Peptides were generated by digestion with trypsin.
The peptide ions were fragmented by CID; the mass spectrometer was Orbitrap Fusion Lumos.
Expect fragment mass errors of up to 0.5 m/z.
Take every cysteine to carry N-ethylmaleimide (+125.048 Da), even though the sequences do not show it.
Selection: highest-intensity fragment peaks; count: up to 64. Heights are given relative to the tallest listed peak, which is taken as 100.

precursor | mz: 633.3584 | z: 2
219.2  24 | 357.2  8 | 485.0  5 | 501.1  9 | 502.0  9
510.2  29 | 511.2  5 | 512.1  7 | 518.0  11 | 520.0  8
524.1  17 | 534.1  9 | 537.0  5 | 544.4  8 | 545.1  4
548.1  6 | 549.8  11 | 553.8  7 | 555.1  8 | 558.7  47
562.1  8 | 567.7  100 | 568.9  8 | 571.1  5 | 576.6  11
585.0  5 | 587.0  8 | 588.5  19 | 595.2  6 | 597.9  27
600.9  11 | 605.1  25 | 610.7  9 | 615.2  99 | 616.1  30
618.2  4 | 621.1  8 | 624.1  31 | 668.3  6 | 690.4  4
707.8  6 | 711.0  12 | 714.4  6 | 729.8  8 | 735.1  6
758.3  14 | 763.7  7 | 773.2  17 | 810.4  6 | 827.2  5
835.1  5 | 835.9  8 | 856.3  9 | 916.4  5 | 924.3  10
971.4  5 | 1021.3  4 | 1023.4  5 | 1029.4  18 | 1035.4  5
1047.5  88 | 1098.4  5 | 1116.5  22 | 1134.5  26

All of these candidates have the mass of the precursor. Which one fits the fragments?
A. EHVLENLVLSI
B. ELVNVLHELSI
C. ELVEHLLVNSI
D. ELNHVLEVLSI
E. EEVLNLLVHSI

Result: B, ELVNVLHELSI. b and y ions with a match: 8 for A, 14 for B, 10 for C, 10 for D and 7 for E.

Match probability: 99%
Interpreted peaks: {"y2": 219.2, "b9++": 524.1, "b5": 555.1, "b10++": 567.7, "y10++": 568.9, "precursor-H2O++": 624.1, "b6": 668.3, "y6": 711.0, "y7": 810.4, "b8-H2O": 916.4, "y8": 924.3, "y9": 1023.4, "b9-H2O": 1029.4, "b9": 1047.5, "b10-H2O": 1116.5, "b10": 1134.5}